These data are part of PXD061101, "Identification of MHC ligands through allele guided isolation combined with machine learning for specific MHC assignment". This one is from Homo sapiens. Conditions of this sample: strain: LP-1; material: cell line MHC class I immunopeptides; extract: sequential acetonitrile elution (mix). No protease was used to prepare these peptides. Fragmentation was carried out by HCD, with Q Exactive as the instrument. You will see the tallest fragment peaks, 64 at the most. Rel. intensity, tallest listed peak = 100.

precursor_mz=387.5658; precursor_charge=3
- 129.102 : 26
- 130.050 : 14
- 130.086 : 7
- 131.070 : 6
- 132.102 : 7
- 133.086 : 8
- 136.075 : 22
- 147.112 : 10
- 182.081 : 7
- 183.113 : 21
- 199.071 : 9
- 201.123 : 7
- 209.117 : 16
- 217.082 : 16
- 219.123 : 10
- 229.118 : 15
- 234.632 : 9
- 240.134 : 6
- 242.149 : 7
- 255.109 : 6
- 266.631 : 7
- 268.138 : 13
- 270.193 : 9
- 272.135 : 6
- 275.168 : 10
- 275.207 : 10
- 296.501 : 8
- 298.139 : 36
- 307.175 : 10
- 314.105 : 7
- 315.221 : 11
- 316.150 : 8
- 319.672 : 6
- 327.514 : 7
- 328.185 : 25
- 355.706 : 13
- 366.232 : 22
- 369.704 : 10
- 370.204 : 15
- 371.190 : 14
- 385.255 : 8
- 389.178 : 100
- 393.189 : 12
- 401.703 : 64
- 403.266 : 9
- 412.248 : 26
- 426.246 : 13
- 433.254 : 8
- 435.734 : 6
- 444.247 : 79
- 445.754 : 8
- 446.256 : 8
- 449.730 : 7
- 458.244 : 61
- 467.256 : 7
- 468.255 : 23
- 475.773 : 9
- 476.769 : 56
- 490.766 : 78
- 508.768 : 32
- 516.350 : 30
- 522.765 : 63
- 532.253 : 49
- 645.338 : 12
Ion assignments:
147.112 → y1
275.207 → y2
403.266 → y3
516.350 → y4
315.221 → y5²⁺
446.256 → y7²⁺
270.193 → b2
209.117 → b3²⁺
532.253 → b4
266.631 → b4²⁺
645.338 → b5
129.102 → y1-H2O
130.086 → y1-NH3
385.255 → y3-H2O
468.255 → b4-CH4SO
366.232 → prec-CH4SO³⁺
First choice: RLM[Oxidation]DLLQKK
Estimated confidence: 90%
Theoretical neutral mass: 1159.6747 Da; Explained intensity: 21%; Bond coverage: 7 of 8; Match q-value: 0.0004; Source protein: Probable ATP-dependent RNA helicase DDX41 (DDX41, Q9UJV9); Residues: 323-331